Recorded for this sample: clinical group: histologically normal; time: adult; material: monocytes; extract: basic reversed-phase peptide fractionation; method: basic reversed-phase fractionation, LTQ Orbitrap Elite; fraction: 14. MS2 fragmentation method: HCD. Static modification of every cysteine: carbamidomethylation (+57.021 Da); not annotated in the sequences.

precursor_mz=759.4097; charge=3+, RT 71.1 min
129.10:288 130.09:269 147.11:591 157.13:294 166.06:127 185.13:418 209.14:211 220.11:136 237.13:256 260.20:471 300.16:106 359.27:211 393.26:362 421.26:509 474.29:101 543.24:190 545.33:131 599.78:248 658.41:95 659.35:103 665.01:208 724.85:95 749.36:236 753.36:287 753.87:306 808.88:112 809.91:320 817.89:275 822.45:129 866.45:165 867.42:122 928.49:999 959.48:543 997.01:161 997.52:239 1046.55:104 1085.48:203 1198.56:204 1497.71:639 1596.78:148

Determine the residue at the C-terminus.
Lysine [K].

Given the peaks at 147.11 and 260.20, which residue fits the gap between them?
The gap is 113.09, which matches leucine or isoleucine (L/I), residue mass 113.08.

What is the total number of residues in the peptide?
It has 20 residues.

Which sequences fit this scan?
1. ALVHPDLDRETEEILADVLK (confidence 0.99)

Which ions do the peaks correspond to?
129.10 [y1-H2O] | 130.09 [y1-NH3] | 147.11 [y1] | 157.13 [a2] | 185.13 [b2] | 209.14 [int VH-CO] | 237.13 [int VH] | 260.20 [y2] | 300.16 [int LAD] | 359.27 [y3] | 393.26 [a4] | 421.26 [b4] | 474.29 [y4] | 545.33 [y5] | 658.41 [y6] | 665.01 [y17 3+] | 753.36 [b13 2+] | 753.87 [b13 2+ iso1] | 809.91 [b14 2+] | 822.45 [y14 2+] | 866.45 [b15 2+] | 928.49 [y16 2+] | 959.48 [b17 2+] | 997.01 [y17 2+] | 997.52 [y17 2+ iso1] | 1046.55 [y18 2+]